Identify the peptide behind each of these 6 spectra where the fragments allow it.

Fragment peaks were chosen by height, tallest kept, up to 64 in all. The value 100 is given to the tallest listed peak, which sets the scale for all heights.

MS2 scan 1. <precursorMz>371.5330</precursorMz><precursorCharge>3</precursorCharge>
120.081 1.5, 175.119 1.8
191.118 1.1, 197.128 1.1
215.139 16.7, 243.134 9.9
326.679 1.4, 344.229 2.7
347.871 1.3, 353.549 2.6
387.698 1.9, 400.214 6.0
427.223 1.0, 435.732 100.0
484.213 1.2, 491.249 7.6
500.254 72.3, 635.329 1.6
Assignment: LEAFSRAYR
Chance of being right: 0.99
Modified residues: none
Chemical formula: C50H77N15O14
Backbone bonds with an ion: 5 of 8
Peak annotations:
* 435.732 = y7^2+
* 500.254 = y8^2+
* 215.139 = a2
* 243.134 = b2
* 491.249 = y8-18^2+
* 400.214 = y6^2+
* 175.119 = y1
* 635.329 = y5-17
* 120.081 = imm. F
* 326.679 = y5^2+
* 427.223 = y7-17^2+

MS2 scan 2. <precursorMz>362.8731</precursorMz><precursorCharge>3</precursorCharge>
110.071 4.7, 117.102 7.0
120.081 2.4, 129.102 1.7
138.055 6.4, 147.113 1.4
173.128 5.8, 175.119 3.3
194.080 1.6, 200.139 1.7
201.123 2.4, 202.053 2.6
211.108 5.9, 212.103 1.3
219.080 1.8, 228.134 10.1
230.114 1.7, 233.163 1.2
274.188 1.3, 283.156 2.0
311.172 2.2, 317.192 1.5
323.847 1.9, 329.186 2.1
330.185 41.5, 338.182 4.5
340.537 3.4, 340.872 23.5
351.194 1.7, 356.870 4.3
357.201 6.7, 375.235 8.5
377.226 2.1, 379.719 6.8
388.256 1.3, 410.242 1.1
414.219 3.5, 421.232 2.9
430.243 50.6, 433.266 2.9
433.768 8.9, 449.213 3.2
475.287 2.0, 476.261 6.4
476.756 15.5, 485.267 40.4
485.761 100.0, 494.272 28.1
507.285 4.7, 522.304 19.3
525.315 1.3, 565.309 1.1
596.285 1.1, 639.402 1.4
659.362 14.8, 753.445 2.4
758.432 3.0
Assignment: VQTVHFTVR
Chance of being right: 0.99
Modified residues: none
Chemical formula: C49H79N15O13
Backbone bonds with an ion: 8 of 8
Peak annotations:
* 485.761 = y8-17^2+
* 430.243 = y7^2+
* 330.185 = y5^2+
* 485.267 = y8-18^2+
* 494.272 = y8^2+
* 522.304 = y4
* 659.362 = y5
* 228.134 = b2
* 375.235 = y3
* 379.719 = y6^2+
* 357.201 = precursor-17^3+
* 211.108 = b2-17
* 173.128 = int. TV-28
* 110.071 = imm. H
* 338.182 = int. TVH
* 356.870 = precursor-18^3+
* 175.119 = y1
* 758.432 = y6
* 120.081 = imm. F
* 201.123 = int. TV
* 311.172 = b3-18
* 283.156 = b5^2+
* 200.139 = a2
* 230.114 = int. QT
* 212.103 = int. QT-18
* 274.188 = y2
* 410.242 = b4-18
* 565.309 = b5

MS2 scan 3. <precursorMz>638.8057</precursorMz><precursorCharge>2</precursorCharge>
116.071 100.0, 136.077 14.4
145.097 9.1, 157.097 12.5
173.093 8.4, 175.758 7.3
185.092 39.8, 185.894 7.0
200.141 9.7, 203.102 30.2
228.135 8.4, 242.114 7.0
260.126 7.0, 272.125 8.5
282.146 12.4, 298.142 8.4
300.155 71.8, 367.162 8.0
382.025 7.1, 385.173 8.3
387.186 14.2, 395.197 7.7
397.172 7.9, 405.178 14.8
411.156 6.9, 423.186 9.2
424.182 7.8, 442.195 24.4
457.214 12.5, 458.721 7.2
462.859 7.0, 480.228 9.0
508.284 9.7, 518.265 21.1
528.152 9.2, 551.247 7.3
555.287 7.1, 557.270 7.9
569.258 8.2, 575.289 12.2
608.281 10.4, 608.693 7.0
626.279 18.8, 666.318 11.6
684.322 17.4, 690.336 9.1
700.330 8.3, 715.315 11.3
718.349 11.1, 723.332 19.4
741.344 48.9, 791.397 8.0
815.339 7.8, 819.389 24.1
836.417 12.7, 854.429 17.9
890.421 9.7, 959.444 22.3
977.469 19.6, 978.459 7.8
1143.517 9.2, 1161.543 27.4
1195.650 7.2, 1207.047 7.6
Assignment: TASYLGPEASPSP
Chance of being right: 0.99
Modified residues: none
Chemical formula: C56H85N13O21
Backbone bonds with an ion: 11 of 12
Peak annotations:
* 116.071 = y1
* 300.155 = y3
* 741.344 = y8
* 185.092 = y2-18
* 203.102 = y2
* 1161.543 = b12
* 819.389 = b8
* 959.444 = b10-18
* 518.265 = b5-18
* 977.469 = b10
* 723.332 = y8-18
* 854.429 = y9
* 684.322 = y7
* 405.178 = b4-18
* 136.077 = imm. Y
* 387.186 = y4
* 836.417 = y9-18
* 282.146 = y3-18
* 575.289 = b6-18
* 666.318 = y7-18
* 890.421 = b9
* 423.186 = b4
* 1143.517 = b12-18
* 690.336 = b7
* 145.097 = a2
* 272.125 = int. SPS
* 173.093 = b2
* 298.142 = int. PEA
* 385.173 = int. PEAS
* 569.258 = y6-18
* 791.397 = a8
* 242.114 = b3-18
* 260.126 = b3

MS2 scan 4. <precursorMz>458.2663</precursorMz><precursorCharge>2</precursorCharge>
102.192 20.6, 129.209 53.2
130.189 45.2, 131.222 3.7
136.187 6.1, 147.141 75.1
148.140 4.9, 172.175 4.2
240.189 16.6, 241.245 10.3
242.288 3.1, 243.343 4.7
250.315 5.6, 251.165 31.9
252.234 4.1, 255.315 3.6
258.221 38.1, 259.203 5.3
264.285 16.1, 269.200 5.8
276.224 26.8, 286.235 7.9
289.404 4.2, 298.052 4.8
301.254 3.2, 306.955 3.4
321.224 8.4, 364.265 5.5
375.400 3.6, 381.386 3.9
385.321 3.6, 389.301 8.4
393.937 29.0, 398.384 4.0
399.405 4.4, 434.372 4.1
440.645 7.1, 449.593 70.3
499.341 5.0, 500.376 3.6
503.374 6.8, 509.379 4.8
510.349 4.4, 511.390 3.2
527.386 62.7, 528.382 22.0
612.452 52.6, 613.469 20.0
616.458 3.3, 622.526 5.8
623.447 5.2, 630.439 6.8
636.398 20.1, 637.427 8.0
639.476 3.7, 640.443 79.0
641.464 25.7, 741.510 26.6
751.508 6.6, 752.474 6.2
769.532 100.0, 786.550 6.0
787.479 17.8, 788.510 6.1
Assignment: ERLQIEK
Chance of being right: 0.60
Peak annotations: -

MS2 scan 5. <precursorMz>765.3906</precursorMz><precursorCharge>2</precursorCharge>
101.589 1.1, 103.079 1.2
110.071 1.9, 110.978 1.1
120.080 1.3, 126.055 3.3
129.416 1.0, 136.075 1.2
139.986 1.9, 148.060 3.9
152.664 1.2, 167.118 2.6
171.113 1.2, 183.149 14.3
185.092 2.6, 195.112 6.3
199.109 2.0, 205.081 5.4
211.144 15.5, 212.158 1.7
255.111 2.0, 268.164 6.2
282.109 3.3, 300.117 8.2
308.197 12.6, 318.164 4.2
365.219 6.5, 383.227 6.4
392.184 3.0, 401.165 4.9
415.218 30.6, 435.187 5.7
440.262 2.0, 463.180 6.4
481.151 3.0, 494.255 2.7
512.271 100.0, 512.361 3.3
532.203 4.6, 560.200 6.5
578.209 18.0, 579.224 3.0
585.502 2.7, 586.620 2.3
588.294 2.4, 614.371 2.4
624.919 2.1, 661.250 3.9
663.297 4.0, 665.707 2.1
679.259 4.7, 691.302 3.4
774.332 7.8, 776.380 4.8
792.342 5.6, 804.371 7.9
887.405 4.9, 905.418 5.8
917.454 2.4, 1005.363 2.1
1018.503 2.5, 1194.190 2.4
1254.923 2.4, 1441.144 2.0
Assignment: TPSDYDLLIPPLGE
Chance of being right: 0.99
Modified residues: none
Chemical formula: C70H108N14O24
Backbone bonds with an ion: 10 of 13
Peak annotations:
* 512.271 = y5
* 415.218 = y4
* 578.209 = int. PSDYD
* 211.144 = int. IP
* 183.149 = int. IP-28
* 308.197 = int. IPP
* 300.117 = int. PSD
* 774.332 = b7-18
* 365.219 = int. PPLG
* 463.180 = int. PSDY
* 195.112 = int. PP
* 268.164 = int. PLG
* 905.418 = b8
* 792.342 = b7
* 205.081 = y2
* 401.165 = b4
* 887.405 = b8-18
* 679.259 = b6
* 318.164 = y3
* 661.250 = b6-18
* 148.060 = y1
* 282.109 = int. PSD-18
* 494.255 = y5-18
* 167.118 = int. PP-28
* 185.092 = int. PS
* 1018.503 = b9
* 199.109 = b2
* 136.075 = imm. Y
* 171.113 = a2

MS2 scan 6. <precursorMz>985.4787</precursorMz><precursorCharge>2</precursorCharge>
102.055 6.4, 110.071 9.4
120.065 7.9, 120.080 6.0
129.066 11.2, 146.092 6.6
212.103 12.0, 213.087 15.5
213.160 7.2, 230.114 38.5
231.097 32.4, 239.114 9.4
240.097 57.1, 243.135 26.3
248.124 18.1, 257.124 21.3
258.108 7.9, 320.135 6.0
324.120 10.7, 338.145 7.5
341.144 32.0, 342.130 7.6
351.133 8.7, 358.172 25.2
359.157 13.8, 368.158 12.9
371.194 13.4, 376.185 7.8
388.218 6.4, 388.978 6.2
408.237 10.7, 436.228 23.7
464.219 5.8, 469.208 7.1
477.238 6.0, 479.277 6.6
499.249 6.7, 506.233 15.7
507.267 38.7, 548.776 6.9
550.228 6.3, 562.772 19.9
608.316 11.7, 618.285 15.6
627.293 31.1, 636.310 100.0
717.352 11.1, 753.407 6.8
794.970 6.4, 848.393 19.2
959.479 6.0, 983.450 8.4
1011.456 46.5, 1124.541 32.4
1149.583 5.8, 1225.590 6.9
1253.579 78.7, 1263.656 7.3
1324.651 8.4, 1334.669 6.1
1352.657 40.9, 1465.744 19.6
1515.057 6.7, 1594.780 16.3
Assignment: ANLHAEPDYLEVLEQQT
Chance of being right: 0.99
Modified residues: none
Chemical formula: C86H132N22O31
Backbone bonds with an ion: 12 of 16
Peak annotations:
* 636.310 = b6
* 1253.579 = b11
* 240.097 = int. EQ-18
* 1011.456 = b9
* 1352.657 = b12
* 507.267 = b5
* 230.114 = y2-18
* 231.097 = y2-17
* 1124.541 = b10
* 627.293 = b11^2+
* 243.135 = int. LE
* 358.172 = y3-18
* 436.228 = b4
* 257.124 = int. QQ
* 562.772 = b10^2+
* 1465.744 = b13
* 848.393 = b8
* 248.124 = y2
* 1594.780 = b14
* 506.233 = b9^2+
* 618.285 = b11-18^2+
* 213.087 = int. PD
* 359.157 = y3-17
* 371.194 = int. LEQ
* 608.316 = a6
* 717.352 = int. PDYLEV
* 408.237 = a4
* 324.120 = int. EPD-18
* 110.071 = imm. H
* 1324.651 = a12
* 258.108 = int. EQ
* 120.065 = y1
* 376.185 = y3
* 342.130 = int. EPD
* 338.145 = int. HAE
* 213.160 = int. VL
* 1225.590 = a11
* 499.249 = int. LEQQ
* 479.277 = a5
* 102.055 = y1-18
* 1334.669 = y11
* 320.135 = int. HAE-18

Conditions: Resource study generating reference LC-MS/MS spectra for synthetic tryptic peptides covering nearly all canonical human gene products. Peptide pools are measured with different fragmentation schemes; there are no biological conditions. Tandem mass spectra were obtained by HCD. The peptides are synthetic standards.